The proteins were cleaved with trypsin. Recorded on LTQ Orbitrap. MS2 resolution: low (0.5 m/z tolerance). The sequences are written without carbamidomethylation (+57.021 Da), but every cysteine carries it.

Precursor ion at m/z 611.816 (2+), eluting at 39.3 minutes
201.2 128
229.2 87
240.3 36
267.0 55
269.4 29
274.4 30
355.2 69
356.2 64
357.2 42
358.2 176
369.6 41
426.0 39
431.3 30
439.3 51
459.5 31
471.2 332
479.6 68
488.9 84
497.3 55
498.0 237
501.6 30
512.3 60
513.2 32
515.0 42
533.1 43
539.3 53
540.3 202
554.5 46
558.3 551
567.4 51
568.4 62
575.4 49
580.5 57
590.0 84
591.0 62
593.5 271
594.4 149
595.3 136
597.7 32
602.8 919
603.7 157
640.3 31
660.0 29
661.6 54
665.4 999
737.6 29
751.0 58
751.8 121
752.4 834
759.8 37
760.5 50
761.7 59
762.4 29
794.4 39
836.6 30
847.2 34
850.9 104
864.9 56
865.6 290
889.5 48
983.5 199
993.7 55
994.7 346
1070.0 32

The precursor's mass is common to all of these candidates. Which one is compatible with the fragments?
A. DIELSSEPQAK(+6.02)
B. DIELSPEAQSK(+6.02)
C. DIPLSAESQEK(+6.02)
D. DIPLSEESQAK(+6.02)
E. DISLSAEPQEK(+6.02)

Candidate B.

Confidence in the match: 0.99
Assigned peaks: y(2)+ 240.3 | y(4)+ 439.3 | y(5)+ 568.4 | y(6)+ 665.4 | y(7)+ 752.4 | y(8)+ 865.6 | y(9)+ 994.7 | y(9)++ 498.0 | y(10)++ 554.5 | b(2)+ 229.2 | b(3)+ 358.2 | b(4)+ 471.2 | b(5)+ 558.3 | b(9)+ 983.5 | y(9)-H2O++ 488.9 | b(5)-H2O+ 540.3 | a(2)+ 201.2 | prec-H2O++ 602.8